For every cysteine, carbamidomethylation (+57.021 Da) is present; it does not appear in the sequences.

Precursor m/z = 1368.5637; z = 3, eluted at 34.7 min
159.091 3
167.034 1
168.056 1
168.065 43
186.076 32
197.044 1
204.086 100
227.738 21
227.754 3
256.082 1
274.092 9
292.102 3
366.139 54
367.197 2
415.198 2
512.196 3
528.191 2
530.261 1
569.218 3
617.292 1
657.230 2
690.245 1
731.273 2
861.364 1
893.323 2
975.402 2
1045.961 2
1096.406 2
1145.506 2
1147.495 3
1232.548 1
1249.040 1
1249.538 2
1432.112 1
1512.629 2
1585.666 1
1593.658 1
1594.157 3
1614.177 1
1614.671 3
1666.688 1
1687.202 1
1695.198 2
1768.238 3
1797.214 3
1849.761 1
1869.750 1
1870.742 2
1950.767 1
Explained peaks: 367.197 y3 +GYK, 530.261 y4 +Y, 617.292 y5 +S, 861.364 y7 +DE, 975.402 y8 +N, 1145.506 y10 +GL, 1232.548 y11 +S, 415.198 b3 +LDW, 168.065 HexNAc-2H2O, 186.076 HexNAc-H2O, 204.086 HexNAc, 366.139 HexHexNAc, 512.196 HexHexNAcFuc, 528.191 Hex2HexNAc, 1045.961 Y0++, 1147.495 Y1++, 1249.040 Y2++, 159.091 immonium W, 1249.538 Y2++ isotope
Peptide matches:
1. LDWLGNCSGLNDESYGYK plus an N-glycan near 2013 Da; its composition is open (90%)

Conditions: The proteins were cleaved with trypsin. Fragmentation = HCD.